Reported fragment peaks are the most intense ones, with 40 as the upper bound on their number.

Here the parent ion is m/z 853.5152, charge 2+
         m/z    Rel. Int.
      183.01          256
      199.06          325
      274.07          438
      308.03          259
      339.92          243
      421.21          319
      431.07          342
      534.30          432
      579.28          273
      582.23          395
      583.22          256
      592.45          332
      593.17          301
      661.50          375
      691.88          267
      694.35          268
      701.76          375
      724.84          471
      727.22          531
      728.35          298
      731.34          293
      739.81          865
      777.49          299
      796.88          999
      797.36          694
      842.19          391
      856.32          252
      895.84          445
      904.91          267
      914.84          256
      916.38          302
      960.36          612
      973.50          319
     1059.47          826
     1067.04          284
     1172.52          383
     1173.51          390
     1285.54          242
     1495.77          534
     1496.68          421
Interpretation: LPPLLLVTQGASLEVR, 99%
Modified residues: none
Precursor mass error: +1.2 ppm
Matched intensity: 38%
Cleavages seen: 9 of 15
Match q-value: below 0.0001
From protein: Beta-ketoacyl synthase (Tery_3821, Q10Y09)
Position in protein: 1394-1409
Measured neutral mass: 1705.016 Da
Matched peaks: 183.01: a2+ | 274.07: y2+ | 308.03: b3+ | 421.21: b4+ | 534.30: b5+ | 731.34: y7+ | 796.88: y15++ | 960.36: y9+ | 1059.47: y10+ | 1172.52: y11+ | 1285.54: y12+ or b13-H2O+ | 1495.77: y14+ | 1496.68: y14+ isotope

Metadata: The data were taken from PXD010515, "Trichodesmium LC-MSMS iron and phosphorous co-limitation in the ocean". Sample: Trichodesmium erythraeum IMS101. Sample details: strain: IMS101. Protein cleavage by trypsin. Analysis was carried out on Orbitrap Fusion. MS2 resolution: low (0.5 m/z tolerance).